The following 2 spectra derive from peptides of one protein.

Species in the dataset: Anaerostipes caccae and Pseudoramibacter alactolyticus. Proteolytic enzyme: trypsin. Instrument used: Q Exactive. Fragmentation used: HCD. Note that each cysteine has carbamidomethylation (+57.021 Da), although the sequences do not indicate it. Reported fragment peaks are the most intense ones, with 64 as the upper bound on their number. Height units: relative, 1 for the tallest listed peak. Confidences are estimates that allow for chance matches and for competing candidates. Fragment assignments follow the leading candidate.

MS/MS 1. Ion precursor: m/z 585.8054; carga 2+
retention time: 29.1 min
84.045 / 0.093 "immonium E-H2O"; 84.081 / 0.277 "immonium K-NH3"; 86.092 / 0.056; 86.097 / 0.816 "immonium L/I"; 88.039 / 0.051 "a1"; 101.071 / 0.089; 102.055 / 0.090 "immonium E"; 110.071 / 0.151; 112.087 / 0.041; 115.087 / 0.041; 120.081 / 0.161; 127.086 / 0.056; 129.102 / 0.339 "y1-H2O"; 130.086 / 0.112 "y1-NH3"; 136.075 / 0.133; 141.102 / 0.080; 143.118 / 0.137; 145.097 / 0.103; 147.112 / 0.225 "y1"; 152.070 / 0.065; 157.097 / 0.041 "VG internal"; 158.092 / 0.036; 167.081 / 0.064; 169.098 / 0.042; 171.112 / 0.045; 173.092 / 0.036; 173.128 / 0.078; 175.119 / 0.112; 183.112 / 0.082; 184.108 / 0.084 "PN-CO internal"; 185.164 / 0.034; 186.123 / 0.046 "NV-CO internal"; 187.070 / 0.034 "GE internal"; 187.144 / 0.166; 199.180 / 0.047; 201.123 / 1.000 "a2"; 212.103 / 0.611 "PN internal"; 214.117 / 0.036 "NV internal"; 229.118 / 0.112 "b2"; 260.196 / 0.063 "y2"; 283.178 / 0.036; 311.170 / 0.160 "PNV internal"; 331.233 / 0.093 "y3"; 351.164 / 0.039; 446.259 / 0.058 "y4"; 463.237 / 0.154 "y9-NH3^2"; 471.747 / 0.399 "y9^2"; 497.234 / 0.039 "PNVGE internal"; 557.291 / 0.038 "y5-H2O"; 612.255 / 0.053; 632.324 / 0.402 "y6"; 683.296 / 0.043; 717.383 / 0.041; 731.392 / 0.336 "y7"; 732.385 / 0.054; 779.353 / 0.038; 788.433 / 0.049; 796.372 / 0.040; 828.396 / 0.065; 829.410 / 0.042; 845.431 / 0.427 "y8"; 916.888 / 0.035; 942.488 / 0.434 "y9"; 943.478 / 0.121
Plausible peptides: {"DIPNVGEDALK": "99%"}

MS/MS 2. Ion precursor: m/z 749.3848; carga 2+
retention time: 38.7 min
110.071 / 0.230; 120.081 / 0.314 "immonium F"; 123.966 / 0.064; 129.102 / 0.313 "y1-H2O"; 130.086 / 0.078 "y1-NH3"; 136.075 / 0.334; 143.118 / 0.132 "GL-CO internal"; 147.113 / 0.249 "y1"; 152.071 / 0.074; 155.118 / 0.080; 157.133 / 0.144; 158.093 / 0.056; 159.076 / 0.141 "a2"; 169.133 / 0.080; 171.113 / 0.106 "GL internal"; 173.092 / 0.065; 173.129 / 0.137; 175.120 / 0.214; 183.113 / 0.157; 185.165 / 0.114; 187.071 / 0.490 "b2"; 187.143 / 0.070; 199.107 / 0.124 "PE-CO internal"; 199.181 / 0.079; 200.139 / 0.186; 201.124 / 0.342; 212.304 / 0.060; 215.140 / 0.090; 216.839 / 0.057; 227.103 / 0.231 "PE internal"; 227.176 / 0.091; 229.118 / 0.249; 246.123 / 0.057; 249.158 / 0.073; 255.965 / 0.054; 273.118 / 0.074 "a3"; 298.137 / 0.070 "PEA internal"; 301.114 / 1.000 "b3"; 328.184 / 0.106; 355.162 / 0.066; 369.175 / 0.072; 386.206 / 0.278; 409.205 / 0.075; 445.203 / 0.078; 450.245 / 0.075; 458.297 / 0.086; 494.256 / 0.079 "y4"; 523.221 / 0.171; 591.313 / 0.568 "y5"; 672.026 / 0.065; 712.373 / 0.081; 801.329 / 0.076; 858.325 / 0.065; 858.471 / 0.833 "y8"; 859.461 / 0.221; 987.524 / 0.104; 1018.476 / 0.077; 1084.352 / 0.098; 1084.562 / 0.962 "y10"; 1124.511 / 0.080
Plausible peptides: {"GENIPEPGLPEAFK": "99%"}

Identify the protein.
DNA-directed RNA polymerase subunit beta (rpoB, E6MHM9, Pseudoramibacter alactolyticus).

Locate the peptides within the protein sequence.
DIPNVGEDALK (835-845), GENIPEPGLPEAFK (1140-1153).

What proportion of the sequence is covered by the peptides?
They cover 25 of 1260 residues (2%).